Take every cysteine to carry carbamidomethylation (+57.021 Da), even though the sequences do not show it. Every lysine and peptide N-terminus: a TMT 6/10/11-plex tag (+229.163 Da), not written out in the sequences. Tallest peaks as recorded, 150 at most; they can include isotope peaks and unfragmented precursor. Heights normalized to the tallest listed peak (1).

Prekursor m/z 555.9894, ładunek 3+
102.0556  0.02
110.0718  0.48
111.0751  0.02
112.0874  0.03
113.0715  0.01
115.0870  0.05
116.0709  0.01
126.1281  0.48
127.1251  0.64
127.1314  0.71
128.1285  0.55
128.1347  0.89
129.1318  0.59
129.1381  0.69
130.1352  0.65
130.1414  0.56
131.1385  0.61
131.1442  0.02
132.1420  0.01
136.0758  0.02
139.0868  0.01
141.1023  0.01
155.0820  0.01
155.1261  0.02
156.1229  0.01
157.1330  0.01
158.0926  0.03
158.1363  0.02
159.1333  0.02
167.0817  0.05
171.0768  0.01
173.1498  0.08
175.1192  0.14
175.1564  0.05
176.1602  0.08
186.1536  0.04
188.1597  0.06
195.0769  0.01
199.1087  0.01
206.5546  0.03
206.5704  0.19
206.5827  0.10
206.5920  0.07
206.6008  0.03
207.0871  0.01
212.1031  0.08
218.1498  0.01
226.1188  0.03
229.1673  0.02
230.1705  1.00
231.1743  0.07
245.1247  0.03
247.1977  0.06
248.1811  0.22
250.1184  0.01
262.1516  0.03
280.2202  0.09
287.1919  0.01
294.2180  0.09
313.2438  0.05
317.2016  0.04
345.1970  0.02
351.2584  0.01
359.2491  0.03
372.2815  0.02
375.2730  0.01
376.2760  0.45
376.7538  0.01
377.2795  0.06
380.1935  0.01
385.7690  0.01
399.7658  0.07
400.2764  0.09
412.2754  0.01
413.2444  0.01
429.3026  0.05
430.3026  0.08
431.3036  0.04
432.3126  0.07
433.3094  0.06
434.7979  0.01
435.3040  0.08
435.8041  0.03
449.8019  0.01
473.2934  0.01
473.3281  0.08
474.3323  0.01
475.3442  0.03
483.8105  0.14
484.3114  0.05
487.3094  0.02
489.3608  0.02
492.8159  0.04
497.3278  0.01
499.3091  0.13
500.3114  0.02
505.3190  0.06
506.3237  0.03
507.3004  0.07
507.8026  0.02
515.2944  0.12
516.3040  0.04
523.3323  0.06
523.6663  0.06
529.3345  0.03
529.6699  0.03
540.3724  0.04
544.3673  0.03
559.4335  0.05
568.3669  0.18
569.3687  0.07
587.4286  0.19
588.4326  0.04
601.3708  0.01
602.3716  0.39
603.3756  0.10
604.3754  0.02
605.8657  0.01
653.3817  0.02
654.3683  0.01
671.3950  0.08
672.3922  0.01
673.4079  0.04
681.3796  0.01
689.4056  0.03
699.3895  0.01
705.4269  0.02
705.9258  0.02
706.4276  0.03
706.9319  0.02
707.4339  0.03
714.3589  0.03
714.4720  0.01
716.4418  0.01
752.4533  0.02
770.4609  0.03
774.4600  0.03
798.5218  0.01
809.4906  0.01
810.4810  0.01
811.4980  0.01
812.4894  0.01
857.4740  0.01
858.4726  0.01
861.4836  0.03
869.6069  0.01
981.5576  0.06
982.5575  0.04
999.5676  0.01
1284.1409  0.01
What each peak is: 376.2760: y1; 505.3190: y2; 602.3716: y3; 587.4286: b1; 294.2180: b1++; 798.5218: b3; 399.7658: b3++; 359.2491: y1-NH3; 487.3094: y2-H2O; 671.3950: y4-H3PO4; 770.4609: y5-H3PO4; 981.5576: y7-H3PO4; 483.8105: b5-H3PO4++; 559.4335: a1; 523.3323: prec-H3PO4+++; 102.0556: imm. E; 230.1705: whole tag; 126.1281: reporter ion; 127.1251: reporter ion; 127.1314: reporter ion; 128.1285: reporter ion; 128.1347: reporter ion; 129.1318: reporter ion; 129.1381: reporter ion; 130.1352: reporter ion; 130.1414: reporter ion; 131.1385: reporter ion; 131.1442: reporter ion; 132.1420: reporter ion iso1; 231.1743: whole tag iso1; 377.2795: y1 iso1; 484.3114: b5-H3PO4++ iso1; 506.3237: y2 iso1; 523.6663: prec-H3PO4+++ iso1; 588.4326: b1 iso1; 603.3756: y3 iso1; 604.3754: y3 iso2; 672.3922: y4-H3PO4 iso1; 982.5575: y7-H3PO4 iso1
Proposed peptide: KPNVS(ph)PEK 0.99
Mods: phosphorylation on S5
Calculated monoisotopic mass: 1664.9471 Da
Intensity explained: 68%
Bonds covered: 5 of 7
Species: Homo sapiens
Precursor neutral mass: 1664.946 Da
Residues the ladder does not order: P2-N3, V4-S5

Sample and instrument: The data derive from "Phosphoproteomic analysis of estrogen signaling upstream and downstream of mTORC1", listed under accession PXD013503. The sample under study is from Homo sapiens. The sample: strain: MCF-7; material: cells; mixed conditions: estrogen; estrogen plus rapamycin. Spectra from Q Exactive.